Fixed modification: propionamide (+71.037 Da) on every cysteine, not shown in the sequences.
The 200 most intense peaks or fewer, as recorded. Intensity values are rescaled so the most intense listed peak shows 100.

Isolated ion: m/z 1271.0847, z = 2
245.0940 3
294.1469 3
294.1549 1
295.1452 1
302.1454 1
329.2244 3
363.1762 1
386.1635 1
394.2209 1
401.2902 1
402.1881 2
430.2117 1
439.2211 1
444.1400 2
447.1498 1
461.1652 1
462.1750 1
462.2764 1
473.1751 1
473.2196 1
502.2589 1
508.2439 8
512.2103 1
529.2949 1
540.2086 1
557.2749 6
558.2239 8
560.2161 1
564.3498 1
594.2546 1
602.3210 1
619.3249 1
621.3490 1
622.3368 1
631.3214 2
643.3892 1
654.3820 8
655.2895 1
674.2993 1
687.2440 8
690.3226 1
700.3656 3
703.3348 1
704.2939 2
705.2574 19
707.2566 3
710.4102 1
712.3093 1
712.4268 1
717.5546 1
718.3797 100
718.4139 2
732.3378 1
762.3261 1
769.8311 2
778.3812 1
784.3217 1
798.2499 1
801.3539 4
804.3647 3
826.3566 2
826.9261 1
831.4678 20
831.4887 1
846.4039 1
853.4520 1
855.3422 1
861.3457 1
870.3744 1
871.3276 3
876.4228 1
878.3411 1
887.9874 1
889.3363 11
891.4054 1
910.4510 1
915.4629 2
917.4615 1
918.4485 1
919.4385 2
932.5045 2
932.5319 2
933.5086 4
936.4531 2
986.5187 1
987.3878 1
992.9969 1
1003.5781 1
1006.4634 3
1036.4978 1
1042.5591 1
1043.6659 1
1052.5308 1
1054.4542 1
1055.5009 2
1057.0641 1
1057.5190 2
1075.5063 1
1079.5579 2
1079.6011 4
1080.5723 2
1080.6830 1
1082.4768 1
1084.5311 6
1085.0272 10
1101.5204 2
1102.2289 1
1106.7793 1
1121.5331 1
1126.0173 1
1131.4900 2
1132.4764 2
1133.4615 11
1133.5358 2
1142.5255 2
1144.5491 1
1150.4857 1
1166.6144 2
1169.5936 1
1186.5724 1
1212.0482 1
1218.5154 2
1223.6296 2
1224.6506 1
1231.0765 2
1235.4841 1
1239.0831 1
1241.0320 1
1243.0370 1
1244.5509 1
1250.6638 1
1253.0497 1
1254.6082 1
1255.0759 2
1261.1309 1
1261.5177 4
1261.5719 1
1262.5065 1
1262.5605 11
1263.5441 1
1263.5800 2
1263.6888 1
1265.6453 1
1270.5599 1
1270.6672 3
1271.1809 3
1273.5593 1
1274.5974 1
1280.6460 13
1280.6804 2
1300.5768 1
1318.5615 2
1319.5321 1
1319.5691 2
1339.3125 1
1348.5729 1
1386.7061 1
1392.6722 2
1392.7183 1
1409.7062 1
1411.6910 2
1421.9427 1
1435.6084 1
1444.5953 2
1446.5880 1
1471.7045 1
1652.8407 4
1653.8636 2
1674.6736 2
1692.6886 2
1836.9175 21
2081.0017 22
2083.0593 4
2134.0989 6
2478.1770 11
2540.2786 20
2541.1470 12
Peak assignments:
ion	m/z
internal-PM[+15.9949]	245.0940
y2	294.1469
internal-PFQG	430.2117
b4-NH3	444.1400
b4	461.1652
y4	508.2439
b5-H2O	540.2086
internal-PSPFQ	557.2749
b5	558.2239
y6-CH4SO	654.3820
b6-H2O	687.2440
y6-H2O	700.3656
b6	705.2574
y6	718.3797
y14(2+)	778.3812
y15(2+)	826.9261
y7	831.4678
a8	861.3457
b8-H2O	871.3276
b8	889.3363
y17-NH3(2+)	910.4510
y8	932.5045
y20-CH4SO(2+)	1052.5308
y20-H2O(2+)	1075.5063
y9	1079.6011
y20(2+)	1084.5311
y20(2+) isotope	1085.0272
b10	1133.4615
y21-NH3(2+)	1133.5358
y10	1166.6144
y11	1223.6296
precursor-CH4SO(2+)	1239.0831
b11	1261.5177
precursor-NH3(2+)	1262.5605
y12	1280.6460
b12	1318.5615
b12 isotope	1319.5691
b14-H2O	1444.5953
y15	1652.8407
b16-H2O	1692.6886
y17	1836.9175
y19	2081.0017
ID: [-17.0265]-QFDSPM[+15.9949]PSPFQGGSFTLPLDVM[+15.9949]K
Reliability: near certain
Other candidates: n/a
Modified residues: cyclisation to pyroglutamate on the N-terminus, oxidation on M6 and oxidation on M22 | Elemental formula: C115H169N25O36S2 | Calculated monoisotopic mass: 2540.1603 Da | Precursor error: -2.2 ppm | Explained intensity: 59% | Cleavages seen: 16 of 22 | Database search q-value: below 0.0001 | From protein: Microtubule-associated protein 2 (MAP2, P11137) | Taxon: Homo sapiens | Residues the ladder does not order: Q1-D3, P7-S8, P18-L19, D20-V21, M22-K23

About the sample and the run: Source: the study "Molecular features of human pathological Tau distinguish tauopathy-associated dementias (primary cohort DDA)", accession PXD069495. Sample source (organism): Homo sapiens. Protein digestion was performed with trypsin. What were the spectra measured on? timsTOF Pro.